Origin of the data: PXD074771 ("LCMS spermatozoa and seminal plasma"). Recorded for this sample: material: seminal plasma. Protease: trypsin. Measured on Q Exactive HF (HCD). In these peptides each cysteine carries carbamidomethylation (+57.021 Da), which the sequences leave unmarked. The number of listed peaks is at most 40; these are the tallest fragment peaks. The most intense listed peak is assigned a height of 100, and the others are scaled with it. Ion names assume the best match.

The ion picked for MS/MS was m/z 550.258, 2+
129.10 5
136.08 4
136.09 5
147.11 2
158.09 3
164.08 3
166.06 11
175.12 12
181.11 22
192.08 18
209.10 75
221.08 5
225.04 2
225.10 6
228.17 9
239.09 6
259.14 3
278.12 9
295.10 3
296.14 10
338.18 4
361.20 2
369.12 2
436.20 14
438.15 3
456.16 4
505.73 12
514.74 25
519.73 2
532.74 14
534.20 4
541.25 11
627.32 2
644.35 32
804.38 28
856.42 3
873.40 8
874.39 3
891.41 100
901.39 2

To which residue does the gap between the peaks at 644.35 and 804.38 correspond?
For a gap of 160.03, the match is cysteine (C) with carbamidomethylation, with residue mass 160.03.

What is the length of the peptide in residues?
9 residues in total.

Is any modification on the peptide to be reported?
No, none.

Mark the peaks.
y1 at 175.12 | y2 at 361.20 | y5 at 644.35 | y6 at 804.38 | y7 at 891.41 | y8^2 at 514.74 | b2 at 209.10 | b3 at 296.14 | b4 at 456.16 | y1-NH3 at 158.09 | y5-NH3 at 627.32 | y7-H2O at 873.40 | y7-NH3 at 874.39 | y8-H2O^2 at 505.73 | b3-H2O at 278.12 | b4-H2O at 438.15 | a2 at 181.11 | precursor-H2O^2 at 541.25 | int. HS at 225.10

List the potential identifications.
AHSCPSVWR
Match confidence: 0.99